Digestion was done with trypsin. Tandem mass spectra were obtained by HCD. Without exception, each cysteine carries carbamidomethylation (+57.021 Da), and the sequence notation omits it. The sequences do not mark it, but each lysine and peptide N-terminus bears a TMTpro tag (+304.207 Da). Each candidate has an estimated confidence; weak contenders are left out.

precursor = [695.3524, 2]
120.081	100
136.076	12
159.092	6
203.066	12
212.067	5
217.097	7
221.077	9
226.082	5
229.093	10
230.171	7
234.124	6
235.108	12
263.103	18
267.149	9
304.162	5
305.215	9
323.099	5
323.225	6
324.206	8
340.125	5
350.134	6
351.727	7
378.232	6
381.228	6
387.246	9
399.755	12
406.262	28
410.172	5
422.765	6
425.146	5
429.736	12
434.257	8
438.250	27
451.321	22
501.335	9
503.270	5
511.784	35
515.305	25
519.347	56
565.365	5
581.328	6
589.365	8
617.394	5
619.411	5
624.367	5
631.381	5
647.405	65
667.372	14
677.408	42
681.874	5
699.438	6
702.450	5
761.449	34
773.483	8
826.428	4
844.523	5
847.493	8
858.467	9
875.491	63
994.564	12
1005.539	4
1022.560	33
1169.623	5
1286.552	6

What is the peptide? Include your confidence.
TIQNNFFDS [0.99]

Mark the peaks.
221.08: y(2)
406.26: b(1)
519.35: b(2)
647.41: b(3)
761.45: b(4)
875.49: b(5)
1022.56: b(6)
1169.62: b(7)
203.07: y(2)-H2O
350.13: y(3)-H2O
501.34: b(2)-H2O
858.47: b(5)-NH3
1005.54: b(6)-NH3
619.41: a(3)
847.49: a(5)
994.56: a(6)
229.09: NN internal
235.11: FD-CO internal
263.10: FD internal
410.17: FFD internal
120.08: F immonium
305.22: tag ion

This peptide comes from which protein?
Synaptojanin-1 (Synj1, Q8CHC4), residues 462 to 470.